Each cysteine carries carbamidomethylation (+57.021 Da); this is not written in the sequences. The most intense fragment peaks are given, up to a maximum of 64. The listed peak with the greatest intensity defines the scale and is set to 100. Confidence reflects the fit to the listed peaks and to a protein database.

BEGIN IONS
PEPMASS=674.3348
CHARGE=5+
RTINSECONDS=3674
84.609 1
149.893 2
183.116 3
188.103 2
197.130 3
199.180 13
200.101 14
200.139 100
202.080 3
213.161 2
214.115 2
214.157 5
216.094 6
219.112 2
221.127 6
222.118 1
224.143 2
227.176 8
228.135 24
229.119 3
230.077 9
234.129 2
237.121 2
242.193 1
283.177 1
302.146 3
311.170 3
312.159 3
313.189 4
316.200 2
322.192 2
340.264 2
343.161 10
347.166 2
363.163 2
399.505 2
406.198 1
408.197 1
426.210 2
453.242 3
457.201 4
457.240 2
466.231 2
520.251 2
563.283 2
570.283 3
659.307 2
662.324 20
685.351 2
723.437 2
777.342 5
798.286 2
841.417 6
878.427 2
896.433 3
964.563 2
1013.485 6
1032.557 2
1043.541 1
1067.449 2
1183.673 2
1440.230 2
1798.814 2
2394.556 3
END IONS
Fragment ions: 322.19 -> y2+, 662.32 -> y5+, 777.34 -> y6+, 1013.49 -> y8+, 685.35 -> y11++, 228.14 -> b2+, 343.16 -> b3+, 457.20 -> b4+, 570.28 -> b5+, 457.24 -> b8++, 896.43 -> b8-NH3+, 200.14 -> a2+, 200.10 -> int AQ, 202.08 -> int DN-CO, 219.11 -> int FA, 229.12 -> int LD, 230.08 -> int DN, 313.19 -> int AQL, 363.16 -> int NTF
Leading candidate: NLDNIKNTFAQLSELHCDKLHVDPENFR
How sure: highly likely
Also possible: n/a
PTMs: only the fixed ones
Calculated mass: 3366.6415 Da
Cleavages seen: 10 of 27
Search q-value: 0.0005
Measured neutral mass: 3366.638 Da
Order taken from the database: N1-L2, K6-T8, F9-C17, D18-L20, H21-V22, P24-N26, F27-R28

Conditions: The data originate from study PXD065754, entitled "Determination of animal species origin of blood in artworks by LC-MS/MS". Experimental condition: extract: tryptic peptide digest. The enzyme used for digestion was trypsin. Acquisition was done on timsTOF HT.